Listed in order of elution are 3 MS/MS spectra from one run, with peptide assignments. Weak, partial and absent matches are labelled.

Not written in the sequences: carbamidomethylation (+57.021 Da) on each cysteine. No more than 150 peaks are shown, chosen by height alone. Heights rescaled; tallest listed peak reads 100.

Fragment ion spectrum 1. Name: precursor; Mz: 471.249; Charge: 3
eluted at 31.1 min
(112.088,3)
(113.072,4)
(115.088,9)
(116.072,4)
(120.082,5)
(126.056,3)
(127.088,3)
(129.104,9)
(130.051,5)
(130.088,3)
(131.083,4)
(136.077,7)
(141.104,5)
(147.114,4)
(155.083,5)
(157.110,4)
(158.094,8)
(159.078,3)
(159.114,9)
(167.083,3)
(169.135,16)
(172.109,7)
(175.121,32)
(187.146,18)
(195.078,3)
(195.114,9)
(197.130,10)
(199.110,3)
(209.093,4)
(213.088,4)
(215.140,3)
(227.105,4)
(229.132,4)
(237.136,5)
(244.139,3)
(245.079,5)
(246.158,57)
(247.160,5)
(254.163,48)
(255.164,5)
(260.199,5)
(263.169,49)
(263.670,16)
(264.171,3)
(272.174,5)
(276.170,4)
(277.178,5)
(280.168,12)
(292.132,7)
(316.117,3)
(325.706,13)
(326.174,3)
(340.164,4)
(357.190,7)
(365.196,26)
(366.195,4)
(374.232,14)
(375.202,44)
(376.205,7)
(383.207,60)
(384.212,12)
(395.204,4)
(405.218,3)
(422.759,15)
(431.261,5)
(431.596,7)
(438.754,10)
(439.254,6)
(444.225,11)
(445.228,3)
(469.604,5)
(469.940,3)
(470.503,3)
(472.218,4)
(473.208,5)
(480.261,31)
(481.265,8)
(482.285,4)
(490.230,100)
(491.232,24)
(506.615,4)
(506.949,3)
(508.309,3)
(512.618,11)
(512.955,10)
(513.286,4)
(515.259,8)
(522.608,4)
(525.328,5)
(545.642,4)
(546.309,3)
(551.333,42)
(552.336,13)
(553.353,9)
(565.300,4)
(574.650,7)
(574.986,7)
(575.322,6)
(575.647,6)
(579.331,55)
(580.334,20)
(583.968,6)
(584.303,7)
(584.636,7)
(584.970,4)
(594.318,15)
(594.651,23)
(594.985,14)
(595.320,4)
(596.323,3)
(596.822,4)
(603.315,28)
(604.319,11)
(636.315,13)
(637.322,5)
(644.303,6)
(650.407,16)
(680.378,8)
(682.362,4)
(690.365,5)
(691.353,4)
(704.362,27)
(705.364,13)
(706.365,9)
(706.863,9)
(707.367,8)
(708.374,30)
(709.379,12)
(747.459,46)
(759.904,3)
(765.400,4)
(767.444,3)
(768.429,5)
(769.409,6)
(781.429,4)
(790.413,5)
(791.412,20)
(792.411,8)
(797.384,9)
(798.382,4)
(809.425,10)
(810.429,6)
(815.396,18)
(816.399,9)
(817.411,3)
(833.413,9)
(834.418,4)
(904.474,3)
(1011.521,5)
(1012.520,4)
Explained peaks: 175.121 is y1 +R, 246.158 is y2 +A, 375.202 is y3 +E, 490.230 is y4 +D, 603.315 is y5 +L, 704.362 is y6 +T, 833.413 is y7 +Q(+0.98), 254.163 is b2 +RP, 383.207 is b3 +E, 480.261 is b4 +P, 579.331 is b5 +V, 708.374 is b6 +Q(+0.98), 809.425 is b7 +T, 405.218 is b7(2+), 157.110 is y1-18, 158.094 is y1-17, 229.132 is y2-17, 357.190 is y3-18, 472.218 is y4-18, 473.208 is y4-17, 815.396 is y7-18, 1011.521 is y9-18, 237.136 is b2-17, 365.196 is b3-18, 690.365 is b6-18, 691.353 is b6-17, 791.412 is b7-18, 551.333 is a5, 680.378 is a6, 781.429 is a7, 706.365 is precursor(2+), 169.135 is int. PV-28, 187.146 is int. TL-28, 197.130 is int. PV, 199.110 is int. PE-28, 209.093 is int. PE-18, 215.140 is int. TL, 227.105 is int. PE, 245.079 is int. DE, 316.117 is int. DEA, 326.174 is int. EPV, 112.088 is imm(R-17), 247.160 is y2 M+1, 255.164 is b2 M+1, 376.205 is y3 M+1, 384.212 is b3 M+1, 481.265 is b4 M+1, 491.232 is y4 M+1, 552.336 is a5 M+1, 580.334 is b5 M+1, 604.319 is y5 M+1, 705.364 is y6 M+1, 706.863 is precursor(2+) M+1, 707.367 is precursor(2+) M+2, 709.379 is b6 M+1, 792.411 is b7-18 M+1, 810.429 is b7 M+1, 816.399 is y7-18 M+1, 834.418 is y7 M+1, 1012.520 is y9-18 M+1
Leading candidate: RPEPVQ(+0.98)TLDEAR
Conf.: 0.99
Elemental formula: C59H98N18O22; Monoisotopic mass: 1410.7103 Da; Bonds covered: 10 of 11; Species: Homo sapiens; Precursor neutral mass: 1410.725 Da

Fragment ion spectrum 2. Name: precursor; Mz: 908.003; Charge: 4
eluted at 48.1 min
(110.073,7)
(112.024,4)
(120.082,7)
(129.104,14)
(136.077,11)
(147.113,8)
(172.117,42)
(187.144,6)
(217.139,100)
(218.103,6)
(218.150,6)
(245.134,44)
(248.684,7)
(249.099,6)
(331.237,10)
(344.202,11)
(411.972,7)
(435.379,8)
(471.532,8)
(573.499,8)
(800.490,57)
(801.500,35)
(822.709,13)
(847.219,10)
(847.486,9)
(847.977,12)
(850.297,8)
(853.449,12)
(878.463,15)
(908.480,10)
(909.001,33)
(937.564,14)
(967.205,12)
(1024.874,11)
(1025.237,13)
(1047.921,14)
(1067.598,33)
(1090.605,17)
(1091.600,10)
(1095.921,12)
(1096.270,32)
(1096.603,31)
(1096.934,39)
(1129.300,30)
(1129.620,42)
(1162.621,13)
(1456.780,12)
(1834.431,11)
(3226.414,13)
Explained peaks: 147.113 is y1 +K, 218.150 is y2 +A, 331.237 is y3 +I, 800.490 is y8, 937.564 is y9 +H, 1047.921 is y29(3+), 1095.921 is y31(3+) +SG, 245.134 is b2 +ML, 344.202 is b3 +V, 129.104 is y1-18, 1067.598 is b11-18, 217.139 is a2, 110.073 is imm(H), 801.500 is y8 M+1
Leading candidate: MLVSGAGDIKLTKDGNVLLHEMQIQHPTASLIAK
Conf.: 0.60
Precursor neutral mass: 3627.983 Da

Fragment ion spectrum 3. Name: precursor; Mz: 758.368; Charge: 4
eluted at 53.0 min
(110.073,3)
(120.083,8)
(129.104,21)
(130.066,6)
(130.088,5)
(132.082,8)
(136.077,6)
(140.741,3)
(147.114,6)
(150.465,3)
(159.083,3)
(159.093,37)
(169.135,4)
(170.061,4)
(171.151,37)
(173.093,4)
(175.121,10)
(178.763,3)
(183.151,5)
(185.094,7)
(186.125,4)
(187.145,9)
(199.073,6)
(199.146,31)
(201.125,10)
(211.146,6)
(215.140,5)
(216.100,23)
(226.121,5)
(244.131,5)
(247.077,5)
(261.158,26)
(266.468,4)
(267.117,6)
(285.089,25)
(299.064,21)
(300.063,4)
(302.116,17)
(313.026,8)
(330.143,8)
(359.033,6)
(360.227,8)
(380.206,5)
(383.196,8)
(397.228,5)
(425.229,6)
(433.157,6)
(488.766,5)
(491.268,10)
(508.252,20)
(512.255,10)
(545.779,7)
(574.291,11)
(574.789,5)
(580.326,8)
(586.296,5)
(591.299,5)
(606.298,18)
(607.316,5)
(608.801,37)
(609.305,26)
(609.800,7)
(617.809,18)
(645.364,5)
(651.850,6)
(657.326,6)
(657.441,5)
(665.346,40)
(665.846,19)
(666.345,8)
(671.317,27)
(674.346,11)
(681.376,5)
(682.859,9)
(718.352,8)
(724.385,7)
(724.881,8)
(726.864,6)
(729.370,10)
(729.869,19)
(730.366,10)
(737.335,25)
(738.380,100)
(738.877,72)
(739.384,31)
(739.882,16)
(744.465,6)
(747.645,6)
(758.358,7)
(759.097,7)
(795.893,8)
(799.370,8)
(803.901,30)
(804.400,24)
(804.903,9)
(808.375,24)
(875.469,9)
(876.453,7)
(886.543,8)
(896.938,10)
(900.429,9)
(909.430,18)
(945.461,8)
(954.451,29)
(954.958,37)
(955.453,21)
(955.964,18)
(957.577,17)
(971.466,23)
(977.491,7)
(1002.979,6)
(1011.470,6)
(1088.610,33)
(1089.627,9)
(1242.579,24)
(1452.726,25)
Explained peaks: 147.114 is y1 +K, 261.158 is y2 +N, 360.227 is y3 +V, 491.268 is y4 +M, 606.298 is y5 +D, 737.335 is y6 +M, 808.375 is y7 +A, 909.430 is y8 +T, 580.326 is b4, 681.376 is b5 +T, 875.469 is b7 +GH, 488.766 is b8(2+) +T, 545.779 is b9(2+) +N, 574.291 is b10(2+) +G, 383.196 is b10(3+), 617.809 is b11(2+) +S, 674.346 is b12(2+) +I, 738.380 is b13(2+) +Q, 803.901 is b14(2+) +M, 896.938 is b15(2+) +W, 954.451 is b16(2+) +D, 129.104 is y1-18, 130.088 is y1-17, 244.131 is y2-17, 608.801 is b11-18(2+), 665.346 is b12-18(2+), 729.370 is b13-18(2+), 729.869 is b13-17(2+), 945.461 is b16-18(2+), 173.093 is int. TA, 187.145 is int. LT-28, 201.125 is int. SI, 215.140 is int. LT, 216.100 is int. TN, 247.077 is int. MD, 302.116 is int. WD, 433.157 is int. MWD, 110.073 is imm(H), 120.083 is imm(F), 136.077 is imm(Y), 159.093 is imm(W), 574.789 is b10(2+) M+1, 609.305 is b11-18(2+) M+1, 665.846 is b12-18(2+) M+1, 666.345 is b12-18(2+) M+2, 730.366 is b13-17(2+) M+1, 738.877 is b13(2+) M+1, 739.384 is b13(2+) M+2, 739.882 is b13(2+) M+3, 804.400 is b14(2+) M+1, 804.903 is b14(2+) M+2, 954.958 is b16(2+) M+1, 955.453 is b16(2+) M+2
Leading candidate: RYLFTGHTNGSIQMWDLTTAMDMVNK
Conf.: 0.99
Elemental formula: C132H204N36O40S3; Monoisotopic mass: 3029.4198 Da; Bonds covered: 20 of 25; Species: Homo sapiens; Precursor neutral mass: 3029.443 Da

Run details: organism=Homo sapiens. Protease: trypsin. The technique used to fragment the peptides was HCD.